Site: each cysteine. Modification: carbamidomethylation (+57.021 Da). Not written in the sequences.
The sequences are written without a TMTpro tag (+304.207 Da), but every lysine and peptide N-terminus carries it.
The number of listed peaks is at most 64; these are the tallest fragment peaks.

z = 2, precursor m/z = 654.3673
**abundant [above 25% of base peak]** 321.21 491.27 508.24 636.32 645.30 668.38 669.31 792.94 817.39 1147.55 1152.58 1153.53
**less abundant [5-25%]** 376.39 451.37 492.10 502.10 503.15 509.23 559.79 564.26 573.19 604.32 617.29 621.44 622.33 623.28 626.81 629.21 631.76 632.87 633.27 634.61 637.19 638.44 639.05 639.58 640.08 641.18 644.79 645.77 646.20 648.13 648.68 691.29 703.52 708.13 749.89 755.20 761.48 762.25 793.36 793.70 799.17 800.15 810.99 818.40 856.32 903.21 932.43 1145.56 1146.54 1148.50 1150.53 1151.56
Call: ADLSGIASGGR
ID confidence: 95%
Elemental formula: C48[13C]7H95N15[15N]2O19 | Calculated mass: 1306.7166 Da | Precursor error: +2.7 ppm | Intensity explained: 21% | Bonds covered: 3 of 10 | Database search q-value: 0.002 | Protein: Serpin B7 (SERPINB7, F6TWV9) | Location: 305-315 | Residues whose order the peaks leave open: A1-D2, G5-R11
Marked peaks: y7 617.29, y9 +LS 817.39, b2 +AD 491.27, b3 +L 604.32, b4 +S 691.29, b1 or y4 376.39, y10 or b7 932.43, parent-H2O^2 645.30, b2+i 492.10, y9+i 818.40

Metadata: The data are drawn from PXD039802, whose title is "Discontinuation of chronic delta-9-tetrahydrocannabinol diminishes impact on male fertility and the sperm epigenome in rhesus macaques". The sample was sourced from Macaca mulatta. Experimental condition: run type: fraction series; material: seminal fluid; mixed conditions: pre-THC, moderate THC, heavy THC and post-discontinuation samples plus pooled reference. Protease for the digest: trypsin. MS/MS acquired on Orbitrap Fusion. Fragment masses are of low resolution, good to about 0.5 m/z.